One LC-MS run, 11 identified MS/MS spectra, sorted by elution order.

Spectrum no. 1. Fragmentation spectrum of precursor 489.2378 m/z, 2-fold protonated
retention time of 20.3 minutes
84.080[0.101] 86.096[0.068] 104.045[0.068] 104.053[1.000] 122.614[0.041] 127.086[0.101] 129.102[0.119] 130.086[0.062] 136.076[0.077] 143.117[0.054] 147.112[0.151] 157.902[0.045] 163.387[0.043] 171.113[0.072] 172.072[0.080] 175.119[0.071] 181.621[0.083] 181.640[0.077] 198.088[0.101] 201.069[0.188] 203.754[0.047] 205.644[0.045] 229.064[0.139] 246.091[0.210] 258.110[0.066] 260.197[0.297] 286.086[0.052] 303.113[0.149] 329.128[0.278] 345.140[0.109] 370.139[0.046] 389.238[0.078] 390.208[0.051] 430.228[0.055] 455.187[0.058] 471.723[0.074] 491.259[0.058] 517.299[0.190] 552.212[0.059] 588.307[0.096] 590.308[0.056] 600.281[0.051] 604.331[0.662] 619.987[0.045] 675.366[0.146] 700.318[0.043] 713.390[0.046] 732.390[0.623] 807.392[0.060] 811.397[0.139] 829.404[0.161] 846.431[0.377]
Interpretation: MNGASGAELK
P(correct): 99%
Labelled peaks:
y1: 147.112
y2: 260.197
y3: 389.238
y5: 517.299
y6: 604.331
y7: 675.366
y8: 732.390
y9: 846.431
b2: 246.091
b3: 303.113
y1-H2O: 129.102
y1-NH3: 130.086
y9-NH3: 829.404
b2-NH3: 229.064
b3-NH3: 286.086
int(NG): 172.072
int(GAE): 258.110
int(SGAE): 345.140
imm. K-NH3: 84.080
imm. L/I: 86.096
imm. M: 104.053

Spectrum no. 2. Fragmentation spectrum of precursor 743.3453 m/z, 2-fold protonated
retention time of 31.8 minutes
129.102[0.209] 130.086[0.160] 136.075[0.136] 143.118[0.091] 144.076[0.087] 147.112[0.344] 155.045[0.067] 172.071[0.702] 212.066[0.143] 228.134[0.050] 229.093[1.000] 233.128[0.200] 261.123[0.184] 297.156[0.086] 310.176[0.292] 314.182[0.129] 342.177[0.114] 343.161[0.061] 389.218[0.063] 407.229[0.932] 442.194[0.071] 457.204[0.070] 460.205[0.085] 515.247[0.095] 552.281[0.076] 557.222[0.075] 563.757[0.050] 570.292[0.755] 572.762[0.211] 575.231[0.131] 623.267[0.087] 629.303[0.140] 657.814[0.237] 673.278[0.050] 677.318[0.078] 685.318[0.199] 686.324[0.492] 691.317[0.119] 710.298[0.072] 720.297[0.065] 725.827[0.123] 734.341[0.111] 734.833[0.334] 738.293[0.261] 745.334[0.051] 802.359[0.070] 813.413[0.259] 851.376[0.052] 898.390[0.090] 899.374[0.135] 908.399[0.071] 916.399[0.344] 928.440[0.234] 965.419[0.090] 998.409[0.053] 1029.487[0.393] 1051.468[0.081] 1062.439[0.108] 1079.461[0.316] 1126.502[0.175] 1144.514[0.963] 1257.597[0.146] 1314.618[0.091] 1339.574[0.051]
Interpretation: NGGIDTDKDYPYK
P(correct): 99%
Labelled peaks:
y1: 147.112
y2: 310.176
y3: 407.229
y4: 570.292
y5: 685.318
y6: 813.413
y7: 928.440
y8: 1029.487
y8^2+: 515.247
y9: 1144.514
y9^2+: 572.762
y10: 1257.597
y10^2+: 629.303
y11: 1314.618
y11^2+: 657.814
y12^2+: 686.324
b2: 172.071
b3: 229.093
b4: 342.177
b5: 457.204
b7: 673.278
b9: 916.399
b10: 1079.461
b12: 1339.574
y1-H2O: 129.102
y1-NH3: 130.086
y3-H2O: 389.218
y4-H2O: 552.281
y9-H2O: 1126.502
y9-H2O^2+: 563.757
y12-H2O^2+: 677.318
b2-NH3: 155.045
b3-NH3: 212.066
b9-H2O: 898.390
b9-NH3: 899.374
b10-NH3: 1062.439
a2: 144.076
a4: 314.182
a10: 1051.468
prec-H2O^2+: 734.341
prec-NH3^2+: 734.833
int(GGI): 228.134
int(YP-CO): 233.128
int(YP): 261.123
int(GGID): 343.161
int(DTDK): 460.205
imm. Y: 136.075

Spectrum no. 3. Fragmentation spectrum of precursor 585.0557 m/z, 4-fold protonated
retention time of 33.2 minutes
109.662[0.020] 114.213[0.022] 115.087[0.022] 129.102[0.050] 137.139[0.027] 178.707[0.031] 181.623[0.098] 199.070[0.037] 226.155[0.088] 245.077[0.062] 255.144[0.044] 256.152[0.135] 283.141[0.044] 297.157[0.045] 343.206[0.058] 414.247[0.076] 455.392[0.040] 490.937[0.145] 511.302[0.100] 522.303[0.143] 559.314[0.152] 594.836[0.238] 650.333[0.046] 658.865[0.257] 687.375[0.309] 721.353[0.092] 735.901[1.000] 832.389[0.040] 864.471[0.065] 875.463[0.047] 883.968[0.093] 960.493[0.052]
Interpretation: EDTPKPAQPGQAPRPAGGAPAAPR
P(correct): 90%
Labelled peaks:
y3: 343.206
y4: 414.247
y5: 511.302
y5^2+: 256.152
y10: 864.471
y12^2+: 559.314
y13^2+: 594.836
y14^2+: 658.865
y15^2+: 687.375
y16^2+: 735.901
y16^3+: 490.937
y19^2+: 883.968
b2: 245.077
y2-NH3: 255.144
y19-NH3^2+: 875.463
b7-H2O: 721.353
int(PK): 226.155
int(QPG): 283.141
int(PAQ): 297.157
int(PKPAQ): 522.303

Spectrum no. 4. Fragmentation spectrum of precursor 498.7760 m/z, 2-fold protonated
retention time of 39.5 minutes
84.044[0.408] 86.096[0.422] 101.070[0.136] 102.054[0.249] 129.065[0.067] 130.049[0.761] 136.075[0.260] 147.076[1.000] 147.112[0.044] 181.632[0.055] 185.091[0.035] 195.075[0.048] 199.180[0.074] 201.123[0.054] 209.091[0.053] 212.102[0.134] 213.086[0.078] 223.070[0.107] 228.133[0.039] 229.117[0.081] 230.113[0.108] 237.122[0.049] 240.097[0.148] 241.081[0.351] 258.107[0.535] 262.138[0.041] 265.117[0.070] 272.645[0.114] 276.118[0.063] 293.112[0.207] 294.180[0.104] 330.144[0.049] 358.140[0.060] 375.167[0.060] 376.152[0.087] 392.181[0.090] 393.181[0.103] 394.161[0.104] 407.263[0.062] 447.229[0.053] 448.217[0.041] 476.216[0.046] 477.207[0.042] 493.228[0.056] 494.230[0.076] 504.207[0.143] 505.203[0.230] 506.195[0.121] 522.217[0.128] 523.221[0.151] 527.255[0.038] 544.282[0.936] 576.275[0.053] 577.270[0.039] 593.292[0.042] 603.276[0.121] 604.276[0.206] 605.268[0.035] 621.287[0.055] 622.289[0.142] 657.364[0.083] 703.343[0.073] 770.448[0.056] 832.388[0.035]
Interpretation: EPIIPGTNR
P(correct): 98%
Labelled peaks:
y4: 447.229
y5: 544.282
y5^2+: 272.645
y6: 657.364
y7: 770.448
y5-NH3: 527.255
b2-H2O: 209.091
a1: 102.054
imm. E-H2O: 84.044
imm. L/I: 86.096

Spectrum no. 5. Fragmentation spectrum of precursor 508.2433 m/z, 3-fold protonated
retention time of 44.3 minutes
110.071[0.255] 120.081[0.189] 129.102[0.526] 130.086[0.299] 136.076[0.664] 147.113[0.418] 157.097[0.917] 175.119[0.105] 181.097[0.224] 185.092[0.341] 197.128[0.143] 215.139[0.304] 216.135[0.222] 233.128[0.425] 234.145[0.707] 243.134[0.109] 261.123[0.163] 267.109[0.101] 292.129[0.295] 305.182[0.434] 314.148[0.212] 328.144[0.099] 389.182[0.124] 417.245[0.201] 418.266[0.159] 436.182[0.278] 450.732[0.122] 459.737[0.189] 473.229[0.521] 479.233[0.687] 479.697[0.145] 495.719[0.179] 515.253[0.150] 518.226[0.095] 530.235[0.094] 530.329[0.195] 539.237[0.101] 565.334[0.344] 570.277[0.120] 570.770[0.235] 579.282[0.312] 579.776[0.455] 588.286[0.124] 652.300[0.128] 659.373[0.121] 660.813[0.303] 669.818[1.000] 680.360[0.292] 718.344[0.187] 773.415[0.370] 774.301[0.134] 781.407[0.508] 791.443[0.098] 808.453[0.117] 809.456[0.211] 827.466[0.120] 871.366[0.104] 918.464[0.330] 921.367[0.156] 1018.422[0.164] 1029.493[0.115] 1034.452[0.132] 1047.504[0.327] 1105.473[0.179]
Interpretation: SPYQEHTDFLASK
P(correct): 99%
Labelled peaks:
y1: 147.113
y2: 234.145
y3: 305.182
y4: 418.266
y5: 565.334
y6: 680.360
y7: 781.407
y8: 918.464
y8^2+: 459.737
y9: 1047.504
y10^2+: 588.286
y11^2+: 669.818
y12^2+: 718.344
y12^3+: 479.233
b2: 185.092
b8^2+: 479.697
y1-H2O: 129.102
y1-NH3: 130.086
y2-H2O: 216.135
y8-H2O^2+: 450.732
y9-H2O: 1029.493
y9-H2O^2+: 515.253
y10-H2O^2+: 579.282
y10-NH3^2+: 579.776
y11-H2O^2+: 660.813
a2: 157.097
int(PY-CO): 233.128
int(PY): 261.123
int(EH): 267.109
int(YQ): 292.129
int(PYQ): 389.182
int(PYQE): 518.226
imm. H: 110.071
imm. F: 120.081
imm. Y: 136.076

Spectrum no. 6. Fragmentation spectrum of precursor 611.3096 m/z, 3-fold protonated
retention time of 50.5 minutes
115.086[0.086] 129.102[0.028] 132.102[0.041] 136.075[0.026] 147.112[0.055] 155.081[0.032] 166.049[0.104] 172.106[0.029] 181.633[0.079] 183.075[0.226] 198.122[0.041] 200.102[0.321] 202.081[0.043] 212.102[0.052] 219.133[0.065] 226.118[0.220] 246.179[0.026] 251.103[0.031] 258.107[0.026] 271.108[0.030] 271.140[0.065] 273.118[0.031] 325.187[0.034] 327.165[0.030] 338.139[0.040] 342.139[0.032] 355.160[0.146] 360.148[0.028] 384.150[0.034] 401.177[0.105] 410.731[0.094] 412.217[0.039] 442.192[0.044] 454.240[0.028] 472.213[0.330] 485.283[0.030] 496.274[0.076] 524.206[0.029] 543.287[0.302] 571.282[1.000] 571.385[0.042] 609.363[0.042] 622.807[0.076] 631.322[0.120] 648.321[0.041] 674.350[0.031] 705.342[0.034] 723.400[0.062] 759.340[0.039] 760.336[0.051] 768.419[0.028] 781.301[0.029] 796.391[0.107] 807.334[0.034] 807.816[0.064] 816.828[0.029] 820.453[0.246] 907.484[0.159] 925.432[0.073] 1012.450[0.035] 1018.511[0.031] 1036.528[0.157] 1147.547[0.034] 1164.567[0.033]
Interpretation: REDAVPQESPNISYVK
P(correct): 99%
Labelled peaks:
y1: 147.112
y2: 246.179
y4: 496.274
y5: 609.363
y6: 723.400
y7: 820.453
y7^2+: 410.731
y8: 907.484
y9: 1036.528
y11^2+: 631.322
b3: 401.177
b4: 472.213
b5: 571.282
b7: 796.391
b8: 925.432
y1-H2O: 129.102
y9-H2O: 1018.511
y10-NH3: 1147.547
y11-NH3^2+: 622.807
b3-NH3: 384.150
a5: 543.287
int(PQ-CO): 198.122
int(PN): 212.102
int(PQ): 226.118
int(SY): 251.103
int(QE): 258.107
int(VPQ): 325.187
int(PQE): 355.160
int(SPNI): 412.217
int(PQES): 442.192
int(PNISYV): 674.350
imm. Y: 136.075

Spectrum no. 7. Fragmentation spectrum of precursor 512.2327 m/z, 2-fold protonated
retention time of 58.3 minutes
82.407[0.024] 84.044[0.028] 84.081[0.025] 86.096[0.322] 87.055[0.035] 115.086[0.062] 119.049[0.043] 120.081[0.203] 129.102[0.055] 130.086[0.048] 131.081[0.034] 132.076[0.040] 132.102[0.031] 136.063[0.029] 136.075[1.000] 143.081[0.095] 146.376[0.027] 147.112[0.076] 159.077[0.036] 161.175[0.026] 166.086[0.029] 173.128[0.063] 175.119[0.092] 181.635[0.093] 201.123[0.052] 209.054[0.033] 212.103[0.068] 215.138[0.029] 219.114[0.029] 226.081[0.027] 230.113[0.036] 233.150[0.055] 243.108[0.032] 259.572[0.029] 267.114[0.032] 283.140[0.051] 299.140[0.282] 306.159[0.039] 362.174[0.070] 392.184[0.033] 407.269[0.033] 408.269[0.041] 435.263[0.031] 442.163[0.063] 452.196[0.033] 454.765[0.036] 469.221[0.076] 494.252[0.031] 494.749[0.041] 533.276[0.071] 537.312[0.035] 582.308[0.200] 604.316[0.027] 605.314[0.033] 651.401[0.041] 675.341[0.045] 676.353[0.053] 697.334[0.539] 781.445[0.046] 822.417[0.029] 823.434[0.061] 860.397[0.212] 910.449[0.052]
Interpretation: YYDLYMR
P(correct): 99%
Labelled peaks:
y1: 175.119
y2: 306.159
y3: 469.221
y4: 582.308
y5: 697.334
y6: 860.397
b3: 442.163
y3-NH3: 452.196
y4-NH3^2+: 283.140
a2: 299.140
int(YDL): 392.184
imm. L/I: 86.096
imm. Y: 136.075

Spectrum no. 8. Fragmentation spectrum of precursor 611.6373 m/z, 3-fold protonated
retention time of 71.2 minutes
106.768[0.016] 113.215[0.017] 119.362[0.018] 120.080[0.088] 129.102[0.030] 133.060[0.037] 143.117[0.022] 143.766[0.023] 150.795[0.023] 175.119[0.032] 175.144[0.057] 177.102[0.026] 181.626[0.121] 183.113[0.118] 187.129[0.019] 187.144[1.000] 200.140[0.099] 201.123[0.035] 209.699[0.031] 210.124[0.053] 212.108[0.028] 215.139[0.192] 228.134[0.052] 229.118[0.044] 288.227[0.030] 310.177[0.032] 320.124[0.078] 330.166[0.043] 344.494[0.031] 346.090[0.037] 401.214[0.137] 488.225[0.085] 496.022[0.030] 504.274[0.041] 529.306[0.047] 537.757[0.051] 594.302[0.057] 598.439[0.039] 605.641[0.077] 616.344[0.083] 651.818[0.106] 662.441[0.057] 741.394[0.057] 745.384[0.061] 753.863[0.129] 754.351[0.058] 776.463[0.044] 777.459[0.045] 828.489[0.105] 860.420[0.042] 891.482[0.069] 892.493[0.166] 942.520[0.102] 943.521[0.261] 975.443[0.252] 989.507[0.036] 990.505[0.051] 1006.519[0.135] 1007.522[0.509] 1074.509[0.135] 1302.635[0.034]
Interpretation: QVVGFDLVDDESKPER
P(correct): 99%
Species: Arabidopsis thaliana
Labelled peaks:
y1: 175.119
y3: 401.214
y4: 529.306
y5: 616.344
y6: 745.384
y7: 860.420
y8: 975.443
y8^2+: 488.225
y9: 1074.509
y9^2+: 537.757
y10^2+: 594.302
y11: 1302.635
y11^2+: 651.818
y13^2+: 753.863
b2: 228.134
b2-H2O: 210.124
b3-NH3: 310.177
b7-H2O: 741.394
a2: 200.140
prec-H2O^3+: 605.641
int(GFD): 320.124
imm. F: 120.080

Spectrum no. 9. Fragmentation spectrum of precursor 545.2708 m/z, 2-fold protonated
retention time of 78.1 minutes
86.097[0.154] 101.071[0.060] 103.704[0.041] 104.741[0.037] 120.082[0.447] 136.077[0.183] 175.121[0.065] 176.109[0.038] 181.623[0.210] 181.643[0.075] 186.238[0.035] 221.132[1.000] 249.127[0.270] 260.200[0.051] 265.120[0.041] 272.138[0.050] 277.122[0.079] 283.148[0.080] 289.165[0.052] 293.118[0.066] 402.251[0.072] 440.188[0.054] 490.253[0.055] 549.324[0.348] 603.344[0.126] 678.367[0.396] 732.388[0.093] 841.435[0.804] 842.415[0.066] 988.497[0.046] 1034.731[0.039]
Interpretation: TFYEFLNR
P(correct): 99%
Labelled peaks:
y1: 175.121
y2: 289.165
y3: 402.251
y4: 549.324
y5: 678.367
y6: 841.435
y7: 988.497
b2: 249.127
y2-NH3: 272.138
a2: 221.132
int(YE-CO): 265.120
int(EF): 277.122
int(YE): 293.118
int(FYE): 440.188
imm. L/I: 86.097
imm. F: 120.082
imm. Y: 136.077

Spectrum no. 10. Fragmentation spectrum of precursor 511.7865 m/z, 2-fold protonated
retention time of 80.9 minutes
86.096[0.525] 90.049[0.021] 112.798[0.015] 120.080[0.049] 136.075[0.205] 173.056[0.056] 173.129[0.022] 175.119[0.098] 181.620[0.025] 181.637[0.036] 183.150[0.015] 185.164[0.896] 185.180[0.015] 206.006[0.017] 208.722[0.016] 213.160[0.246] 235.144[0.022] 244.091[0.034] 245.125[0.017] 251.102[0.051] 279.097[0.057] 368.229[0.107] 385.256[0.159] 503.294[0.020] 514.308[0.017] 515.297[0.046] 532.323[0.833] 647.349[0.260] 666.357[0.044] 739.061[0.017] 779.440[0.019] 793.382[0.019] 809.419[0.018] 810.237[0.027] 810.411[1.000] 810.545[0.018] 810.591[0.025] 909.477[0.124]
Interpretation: LVYDFPIR
P(correct): 99%
Labelled peaks:
y1: 175.119
y3: 385.256
y4: 532.323
y5: 647.349
y6: 810.411
y7: 909.477
b2: 213.160
y3-NH3: 368.229
y4-NH3: 515.297
y6-NH3: 793.382
a2: 185.164
int(YD-CO): 251.102
int(YD): 279.097
imm. L/I: 86.096
imm. F: 120.080
imm. Y: 136.075

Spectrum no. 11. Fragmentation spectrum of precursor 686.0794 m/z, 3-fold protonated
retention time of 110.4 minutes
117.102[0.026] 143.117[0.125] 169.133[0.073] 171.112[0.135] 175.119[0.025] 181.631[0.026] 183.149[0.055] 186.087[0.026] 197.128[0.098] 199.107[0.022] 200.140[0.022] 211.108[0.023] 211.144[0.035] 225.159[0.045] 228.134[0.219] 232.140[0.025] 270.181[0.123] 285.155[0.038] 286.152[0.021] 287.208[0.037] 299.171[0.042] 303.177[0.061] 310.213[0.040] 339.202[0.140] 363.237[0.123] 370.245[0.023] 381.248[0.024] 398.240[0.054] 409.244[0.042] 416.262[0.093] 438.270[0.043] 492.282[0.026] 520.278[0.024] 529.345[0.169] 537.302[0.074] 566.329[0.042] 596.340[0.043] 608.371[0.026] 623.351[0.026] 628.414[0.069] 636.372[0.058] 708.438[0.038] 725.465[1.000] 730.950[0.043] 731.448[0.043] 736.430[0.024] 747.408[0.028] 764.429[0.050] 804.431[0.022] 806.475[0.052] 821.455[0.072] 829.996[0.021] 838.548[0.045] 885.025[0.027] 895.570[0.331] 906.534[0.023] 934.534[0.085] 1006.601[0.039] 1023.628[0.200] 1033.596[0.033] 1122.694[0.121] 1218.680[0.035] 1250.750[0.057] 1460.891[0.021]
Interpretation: GIVQPTPIQVQGLPVILAGR
P(correct): 99%
Species: Arabidopsis thaliana
Labelled peaks:
y1: 175.119
y2: 232.140
y3: 303.177
y4: 416.262
y5: 529.345
y6: 628.414
y7: 725.465
y7^2+: 363.237
y8: 838.548
y9: 895.570
y10: 1023.628
y11: 1122.694
y12: 1250.750
y14: 1460.891
y14^2+: 730.950
y16^2+: 829.996
b2: 171.112
b3: 270.181
b4: 398.240
b6: 596.340
b8: 806.475
b9: 934.534
b10: 1033.596
b12: 1218.680
y3-NH3: 286.152
y7-NH3: 708.438
y10-NH3: 1006.601
y17-H2O^2+: 885.025
a2: 143.117
a4: 370.245
a9: 906.534
int(PV-CO): 169.133
int(PI-CO): 183.149
int(QG): 186.087
int(PV): 197.128
int(PT): 199.107
int(VQ-CO): 200.140
int(PI): 211.144
int(VQ): 228.134
int(VQG): 285.155
int(QGL): 299.171
int(LPV): 310.213
int(PIQ): 339.202
int(PTPI): 409.244
int(IVQP): 438.270
int(PTPIQ): 537.302
int(PIQVQ): 566.329
int(PIQVQG): 623.351
int(PTPIQV): 636.372
y14^2+ isotope: 731.448

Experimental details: The sample originates from Arabidopsis thaliana. Immunoprecipitation of tagged DCS proteins, on-bead Lys-C/trypsin digestion, StageTip cleanup; Easy-nLC 1200 with a 35 cm C18 column, 75 min gradient; Orbitrap Eclipse DDA with HCD fragmentation and ion-trap MS2. Sample details: genotype: DCS2 overexpression (YFP tag); treatment: immunoprecipitation bait DCS2 (YFP tag). Digestion: trypsin. Fragmented by HCD.